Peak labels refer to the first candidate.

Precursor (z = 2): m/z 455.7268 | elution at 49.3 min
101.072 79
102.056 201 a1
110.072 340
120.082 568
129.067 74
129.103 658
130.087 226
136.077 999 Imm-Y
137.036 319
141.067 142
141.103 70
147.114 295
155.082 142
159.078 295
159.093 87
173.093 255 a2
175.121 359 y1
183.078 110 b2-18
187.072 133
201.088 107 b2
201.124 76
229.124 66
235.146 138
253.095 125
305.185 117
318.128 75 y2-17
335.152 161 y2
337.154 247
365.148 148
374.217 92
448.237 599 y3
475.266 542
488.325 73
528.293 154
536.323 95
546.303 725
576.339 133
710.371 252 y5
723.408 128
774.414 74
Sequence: EAYVLC[+57.0215]R
How sure: 0.95
Modifications: carbamidomethylation on C6
Calculated monoisotopic mass: 909.4378 Da
Precursor error: +1.3 ppm
Protein: Gem-associated protein 5 (A0A8R2DLY2)
Position in protein: 1093-1099
Protein's organism: Bombyx mori
Observed mass: 909.439 Da

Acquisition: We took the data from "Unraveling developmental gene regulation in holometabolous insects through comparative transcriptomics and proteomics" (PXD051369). Sample organism: Bombyx mori. Conditions of this sample: material: whole animal; time: egg, freshly laid (white); stage: egg. Cleaved with trypsin. The mass spectrometer used was Orbitrap Exploris 480, with HCD as the fragmentation method.